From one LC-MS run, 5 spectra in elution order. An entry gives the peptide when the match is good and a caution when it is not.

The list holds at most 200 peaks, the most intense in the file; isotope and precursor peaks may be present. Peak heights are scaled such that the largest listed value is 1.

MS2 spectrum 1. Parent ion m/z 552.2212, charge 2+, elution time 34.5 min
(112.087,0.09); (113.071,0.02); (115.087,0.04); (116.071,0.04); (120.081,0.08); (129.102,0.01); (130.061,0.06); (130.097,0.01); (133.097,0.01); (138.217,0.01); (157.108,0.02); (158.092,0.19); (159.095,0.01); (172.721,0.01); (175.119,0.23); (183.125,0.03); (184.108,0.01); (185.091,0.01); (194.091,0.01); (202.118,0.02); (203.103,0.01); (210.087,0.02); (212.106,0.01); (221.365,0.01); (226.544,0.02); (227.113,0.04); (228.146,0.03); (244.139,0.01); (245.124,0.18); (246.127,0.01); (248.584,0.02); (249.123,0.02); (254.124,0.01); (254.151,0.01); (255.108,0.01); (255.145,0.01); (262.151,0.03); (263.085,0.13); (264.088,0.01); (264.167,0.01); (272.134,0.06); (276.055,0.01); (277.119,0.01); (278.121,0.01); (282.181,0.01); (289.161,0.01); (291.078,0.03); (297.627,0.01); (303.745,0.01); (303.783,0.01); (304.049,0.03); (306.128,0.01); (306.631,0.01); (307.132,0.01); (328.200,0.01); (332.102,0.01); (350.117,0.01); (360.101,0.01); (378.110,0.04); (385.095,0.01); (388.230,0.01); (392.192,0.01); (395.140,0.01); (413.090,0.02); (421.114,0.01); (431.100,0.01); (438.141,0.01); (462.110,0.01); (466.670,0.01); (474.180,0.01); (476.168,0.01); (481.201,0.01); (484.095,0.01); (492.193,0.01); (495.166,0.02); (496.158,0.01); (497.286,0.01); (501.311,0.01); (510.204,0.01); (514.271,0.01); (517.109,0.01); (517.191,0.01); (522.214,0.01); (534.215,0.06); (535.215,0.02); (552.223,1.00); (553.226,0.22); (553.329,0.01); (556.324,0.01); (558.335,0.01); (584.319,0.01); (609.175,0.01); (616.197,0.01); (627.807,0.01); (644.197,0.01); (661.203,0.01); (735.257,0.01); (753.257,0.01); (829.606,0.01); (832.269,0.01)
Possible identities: not identified

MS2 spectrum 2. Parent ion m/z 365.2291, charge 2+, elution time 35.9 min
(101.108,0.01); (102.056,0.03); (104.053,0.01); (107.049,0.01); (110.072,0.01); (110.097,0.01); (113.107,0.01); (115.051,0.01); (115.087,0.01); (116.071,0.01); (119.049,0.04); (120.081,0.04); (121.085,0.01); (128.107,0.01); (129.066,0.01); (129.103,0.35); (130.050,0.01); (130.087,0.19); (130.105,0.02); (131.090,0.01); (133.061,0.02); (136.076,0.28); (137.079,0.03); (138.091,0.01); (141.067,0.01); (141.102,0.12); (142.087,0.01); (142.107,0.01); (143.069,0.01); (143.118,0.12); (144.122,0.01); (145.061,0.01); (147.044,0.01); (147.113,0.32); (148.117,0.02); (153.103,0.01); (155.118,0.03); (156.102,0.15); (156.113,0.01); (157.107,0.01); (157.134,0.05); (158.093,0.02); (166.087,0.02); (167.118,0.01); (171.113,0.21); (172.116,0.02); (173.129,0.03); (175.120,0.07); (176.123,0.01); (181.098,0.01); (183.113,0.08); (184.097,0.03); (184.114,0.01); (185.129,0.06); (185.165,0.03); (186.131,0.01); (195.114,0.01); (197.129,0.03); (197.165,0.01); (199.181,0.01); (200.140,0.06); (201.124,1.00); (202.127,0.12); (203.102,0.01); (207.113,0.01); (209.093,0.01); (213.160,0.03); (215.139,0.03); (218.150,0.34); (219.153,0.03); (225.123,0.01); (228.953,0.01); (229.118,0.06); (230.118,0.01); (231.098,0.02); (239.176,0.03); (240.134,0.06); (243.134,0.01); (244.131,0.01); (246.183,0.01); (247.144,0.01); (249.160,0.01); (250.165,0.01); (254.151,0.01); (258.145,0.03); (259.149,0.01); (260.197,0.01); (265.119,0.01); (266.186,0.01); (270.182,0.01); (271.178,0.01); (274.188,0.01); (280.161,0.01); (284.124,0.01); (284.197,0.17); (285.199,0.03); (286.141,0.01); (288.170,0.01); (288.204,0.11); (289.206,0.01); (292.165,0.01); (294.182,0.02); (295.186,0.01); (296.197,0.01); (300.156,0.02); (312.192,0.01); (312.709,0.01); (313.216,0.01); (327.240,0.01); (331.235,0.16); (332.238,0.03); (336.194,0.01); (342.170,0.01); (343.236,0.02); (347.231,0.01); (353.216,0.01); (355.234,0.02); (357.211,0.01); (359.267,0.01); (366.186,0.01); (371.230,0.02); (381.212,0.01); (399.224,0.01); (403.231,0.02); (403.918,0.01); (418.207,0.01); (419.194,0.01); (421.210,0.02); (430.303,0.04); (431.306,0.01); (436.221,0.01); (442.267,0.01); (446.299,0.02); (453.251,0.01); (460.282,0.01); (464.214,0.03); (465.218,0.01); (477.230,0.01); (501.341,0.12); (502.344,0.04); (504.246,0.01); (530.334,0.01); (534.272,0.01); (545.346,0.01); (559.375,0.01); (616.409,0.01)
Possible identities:
* DIAVLAK (70%)
Explained peaks: 147.113 y1 | 218.150 y2 | 331.235 y3 | 430.303 y4 | 501.341 y5 | 229.118 b2 | 300.156 b3 | 399.224 b4 | 129.103 y1-H2O | 130.087 y1-NH3 | 200.140 y2-H2O | 381.212 b4-H2O | 201.124 a2 | 371.230 a4 | 143.118 int. AV-CO | 157.134 int. IA-CO | 171.113 int. AV | 185.129 int. IA | 185.165 int. VL-CO | 213.160 int. VL | 284.197 int. IAV | 355.234 int. AVLA | 101.108 immonium K | 130.105 y1-H2O isotope | 131.090 y1-NH3 isotope | 144.122 int. AV-CO isotope | 148.117 y1 isotope | 172.116 int. AV isotope | 186.131 int. IA isotope | 202.127 a2 isotope | 219.153 y2 isotope | 285.199 int. IAV isotope | 332.238 y3 isotope | 431.306 y4 isotope | 502.344 y5 isotope

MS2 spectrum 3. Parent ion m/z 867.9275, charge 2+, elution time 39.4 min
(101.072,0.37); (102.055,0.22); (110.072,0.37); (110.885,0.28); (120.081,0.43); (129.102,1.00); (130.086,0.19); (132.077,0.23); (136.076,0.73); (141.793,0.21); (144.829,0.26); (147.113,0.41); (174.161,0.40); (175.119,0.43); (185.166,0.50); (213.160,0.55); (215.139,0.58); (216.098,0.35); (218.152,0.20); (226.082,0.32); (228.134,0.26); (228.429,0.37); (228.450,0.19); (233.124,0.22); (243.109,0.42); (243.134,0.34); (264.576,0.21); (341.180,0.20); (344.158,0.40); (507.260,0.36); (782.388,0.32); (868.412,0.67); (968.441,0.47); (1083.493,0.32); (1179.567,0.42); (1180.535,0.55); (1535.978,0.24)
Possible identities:
* VLTNQPNGEFQSC[Carbamidomethyl]LK (90%)
Explained peaks: 147.113 y1 | 507.260 y4 | 782.388 y6 | 213.160 b2 | 129.102 y1-H2O | 130.086 y1-NH3 | 185.166 a2 | 344.158 int. TNQ | 101.072 immonium Q | 102.055 immonium E | 120.081 immonium F

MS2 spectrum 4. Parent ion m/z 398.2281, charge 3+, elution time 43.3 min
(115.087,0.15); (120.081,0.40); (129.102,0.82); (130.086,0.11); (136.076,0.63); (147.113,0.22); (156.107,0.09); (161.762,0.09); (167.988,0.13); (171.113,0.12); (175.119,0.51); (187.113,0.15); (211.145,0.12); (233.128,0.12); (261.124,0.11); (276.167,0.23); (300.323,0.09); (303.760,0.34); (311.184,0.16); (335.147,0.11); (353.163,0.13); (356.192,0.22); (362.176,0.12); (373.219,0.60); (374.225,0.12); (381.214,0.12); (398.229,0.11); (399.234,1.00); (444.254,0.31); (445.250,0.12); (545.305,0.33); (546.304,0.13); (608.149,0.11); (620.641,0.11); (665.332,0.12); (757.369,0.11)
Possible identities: none found

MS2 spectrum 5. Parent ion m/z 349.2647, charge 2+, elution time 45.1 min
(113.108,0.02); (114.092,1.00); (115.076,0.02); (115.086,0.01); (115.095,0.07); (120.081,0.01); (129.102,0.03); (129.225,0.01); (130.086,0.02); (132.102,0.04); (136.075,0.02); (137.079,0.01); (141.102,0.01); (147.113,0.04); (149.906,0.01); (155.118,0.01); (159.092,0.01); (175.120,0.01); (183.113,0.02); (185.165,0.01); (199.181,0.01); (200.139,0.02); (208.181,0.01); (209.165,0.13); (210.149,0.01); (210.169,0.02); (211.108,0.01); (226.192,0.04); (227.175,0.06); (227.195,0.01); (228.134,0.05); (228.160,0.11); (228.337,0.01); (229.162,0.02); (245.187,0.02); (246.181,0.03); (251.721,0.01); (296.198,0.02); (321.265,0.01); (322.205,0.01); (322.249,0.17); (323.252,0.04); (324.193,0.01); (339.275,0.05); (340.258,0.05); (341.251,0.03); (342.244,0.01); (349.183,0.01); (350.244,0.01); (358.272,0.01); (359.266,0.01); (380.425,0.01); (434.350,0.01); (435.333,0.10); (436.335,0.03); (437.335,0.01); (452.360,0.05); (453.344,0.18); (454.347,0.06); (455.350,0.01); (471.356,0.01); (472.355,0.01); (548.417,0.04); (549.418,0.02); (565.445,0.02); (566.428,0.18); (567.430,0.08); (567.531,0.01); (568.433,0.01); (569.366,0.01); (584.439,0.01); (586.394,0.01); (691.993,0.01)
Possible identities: no peptide assigned

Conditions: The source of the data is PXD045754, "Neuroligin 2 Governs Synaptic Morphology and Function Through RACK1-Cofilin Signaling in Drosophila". The sample under study is from Drosophila melanogaster. Sample conditions: extract: affinity pull-down. Digestion of the proteins employed trypsin. Acquisition: HCD on Q Exactive.